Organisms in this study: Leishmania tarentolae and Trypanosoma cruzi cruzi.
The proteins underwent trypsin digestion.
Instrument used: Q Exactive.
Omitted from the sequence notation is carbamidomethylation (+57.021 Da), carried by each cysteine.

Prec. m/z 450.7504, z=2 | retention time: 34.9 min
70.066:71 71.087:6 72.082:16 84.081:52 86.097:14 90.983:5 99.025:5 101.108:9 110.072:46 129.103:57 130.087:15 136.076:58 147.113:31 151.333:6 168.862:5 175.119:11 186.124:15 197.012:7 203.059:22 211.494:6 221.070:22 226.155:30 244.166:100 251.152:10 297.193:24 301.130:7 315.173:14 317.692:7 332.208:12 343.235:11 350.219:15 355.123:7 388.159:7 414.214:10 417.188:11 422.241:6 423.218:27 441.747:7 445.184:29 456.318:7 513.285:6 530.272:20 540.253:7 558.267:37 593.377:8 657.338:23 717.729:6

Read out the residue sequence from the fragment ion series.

A precursor at m/z 450.7504 with charge 2+ means a neutral mass of 899.486 Da.

y series, reading in from the C-terminus, initial value water plus a proton (19.018):
y1 147.113: +128.095 = K
y2 244.166: +97.053 = P
y3 343.235: +99.069 = V
y4 456.318: +113.083 = L/I
y5 593.377: +137.059 = H
End of the y ladder to MH+: 307.12 = maybe C(+57.02) + F; order not shown

We read the b series from the N-terminus, starting from a proton (1.007):
b 445.184: +444.177 = a gap, left open
b 558.267: +113.083 = L/I
b 657.338: +99.071 = V
Subtracting water and the last b ion from MH+: 225.14 = maybe K + P; order not shown

That gives <307.12>HLVPK; these steps do not settle the rest. Any L could be I.

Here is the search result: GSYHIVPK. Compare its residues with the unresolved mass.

307.12: GSY, 307.117 by calculation
Peptide mass: 899.487 Da (calculated).

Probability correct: 0.99
Identified fragments:
147.11 → y1
244.17 → y2
343.24 → y3
456.32 → y4
593.38 → y5
297.19 → y5²⁺
422.24 → y7²⁺
445.18 → b4
558.27 → b5
657.34 → b6
129.10 → y1-H2O
130.09 → y1-NH3
226.16 → y2-H2O
540.25 → b5-H2O
417.19 → a4
530.27 → a5
441.75 → parent-H2O²⁺
251.15 → int HI
301.13 → int YH
350.22 → int HIV
388.16 → int SYH
414.21 → int YHI
513.29 → int YHIV
70.07 → Imm-P
72.08 → Imm-V
84.08 → Imm-K-NH3
86.10 → Imm-L/I
101.11 → Imm-K
110.07 → Imm-H
136.08 → Imm-Y